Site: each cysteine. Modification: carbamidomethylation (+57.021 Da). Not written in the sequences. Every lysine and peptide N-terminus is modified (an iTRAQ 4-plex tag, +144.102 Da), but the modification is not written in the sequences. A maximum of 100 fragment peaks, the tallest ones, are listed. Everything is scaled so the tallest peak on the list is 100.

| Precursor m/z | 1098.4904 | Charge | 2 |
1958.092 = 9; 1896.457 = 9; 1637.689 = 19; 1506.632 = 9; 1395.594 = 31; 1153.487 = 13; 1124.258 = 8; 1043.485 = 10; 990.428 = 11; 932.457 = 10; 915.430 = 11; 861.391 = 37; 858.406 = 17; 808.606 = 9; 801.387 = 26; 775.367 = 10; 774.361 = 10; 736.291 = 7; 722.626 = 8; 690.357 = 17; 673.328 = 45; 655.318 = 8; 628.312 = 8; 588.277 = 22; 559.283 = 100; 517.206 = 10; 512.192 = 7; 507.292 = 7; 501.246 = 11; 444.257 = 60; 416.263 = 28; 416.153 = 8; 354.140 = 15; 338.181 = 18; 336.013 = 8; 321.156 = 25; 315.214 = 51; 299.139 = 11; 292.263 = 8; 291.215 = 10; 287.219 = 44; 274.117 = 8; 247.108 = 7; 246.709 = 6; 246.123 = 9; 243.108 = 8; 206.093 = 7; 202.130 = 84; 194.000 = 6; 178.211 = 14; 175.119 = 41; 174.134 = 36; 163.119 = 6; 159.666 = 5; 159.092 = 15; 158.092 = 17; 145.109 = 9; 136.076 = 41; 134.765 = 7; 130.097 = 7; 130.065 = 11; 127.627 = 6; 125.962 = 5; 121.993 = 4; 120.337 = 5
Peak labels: 136.076 = immonium Y, 145.109 = tag ion, 158.092 = y1-NH3+, 159.092 = immonium W, 174.134 = a1+, 175.119 = y1+, 202.130 = b1+, 243.108 = int(NQ), 246.123 = int(SW-CO), 274.117 = int(SW), 287.219 = a2+, 315.214 = b2+, 321.156 = y2-NH3+, 338.181 = y2+, 416.263 = a3+, 444.257 = b3+, 501.246 = y3+, 559.283 = b4+, 588.277 = y4+, 655.318 = b5-H2O+, 673.328 = b5+, 774.361 = y5+, 801.387 = b6+, 858.406 = b7+, 861.391 = y6+, 915.430 = b8+, 990.428 = y7+, 1043.485 = b9+, 1153.487 = y8+, 1395.594 = y11+, 1506.632 = y12-NH3+, 1637.689 = y13+
Suggested sequence: GLEDNQGGQYESWSYYR (confident)
Modified residues: only the fixed ones
Elemental formula: C94[13C]3H134N25[15N]O33
Calculated monoisotopic mass: 2194.9678 Da
Explained intensity: 76%
Backbone bonds with an ion: 16 of 16
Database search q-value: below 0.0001
Protein match: DnaJ homolog subfamily C member 10 (Dnajc10, Q9DC23)
Neutral mass: 2194.966 Da
Order not shown by the fragments: none

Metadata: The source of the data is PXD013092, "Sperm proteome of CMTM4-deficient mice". Sample origin: Mus musculus. Digestion: trypsin. Source instrument: Q Exactive.